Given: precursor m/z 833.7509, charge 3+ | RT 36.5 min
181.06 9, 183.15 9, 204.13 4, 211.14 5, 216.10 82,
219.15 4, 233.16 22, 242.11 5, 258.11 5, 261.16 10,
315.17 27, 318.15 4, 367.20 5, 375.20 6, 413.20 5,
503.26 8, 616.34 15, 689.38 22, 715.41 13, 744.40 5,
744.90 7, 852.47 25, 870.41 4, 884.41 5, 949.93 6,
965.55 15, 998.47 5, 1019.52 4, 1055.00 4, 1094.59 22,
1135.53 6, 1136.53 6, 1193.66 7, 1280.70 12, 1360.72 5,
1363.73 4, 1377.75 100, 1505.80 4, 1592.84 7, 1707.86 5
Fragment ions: 216.10 is b2 | 258.11 is int(AAD) | 315.17 is b3 | 375.20 is y3 | 413.20 is int(PSVE) | 503.26 is y4 | 616.34 is y5 | 689.38 is y12++ | 715.41 is y6 | 744.40 is y13-H2O++ | 744.90 is y13-NH3++ | 852.47 is y7 | 884.41 is b17-NH3++ | 965.55 is y8 | 1019.52 is y19++ | 1094.59 is y9 | 1193.66 is y10 | 1280.70 is y11 | 1360.72 is y12-NH3 | 1377.75 is y12 | 1505.80 is y13 | 1592.84 is y14 | 1707.86 is y15
Assignment: SQVFSTAADSQPSVEIHVLQGE[Methyl]R (prob. 85%); or something unlisted (prob. 15%)
Modified residues: methylation on E22
Molecular formula: C107H171N31O38
Mass error: -3.7 ppm
Cleavages seen: 16 of 22
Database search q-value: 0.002
Source protein: Chaperone protein DnaK (dnaK, A5FGL1)
Protein's organism: Flavobacterium johnsoniae
Residues the ladder does not order: S1-Q2, S5-A8, G21-R23

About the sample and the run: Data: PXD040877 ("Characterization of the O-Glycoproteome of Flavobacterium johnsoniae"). The analysed material came from Flavobacterium johnsoniae UW101. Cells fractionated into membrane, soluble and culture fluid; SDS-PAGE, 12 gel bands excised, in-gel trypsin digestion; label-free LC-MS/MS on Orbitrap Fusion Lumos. Experimental condition: strain: UW101; extract: SDS-PAGE gel bands, trypsin digest. Digestion protease: trypsin. Recorded on Orbitrap Fusion Lumos.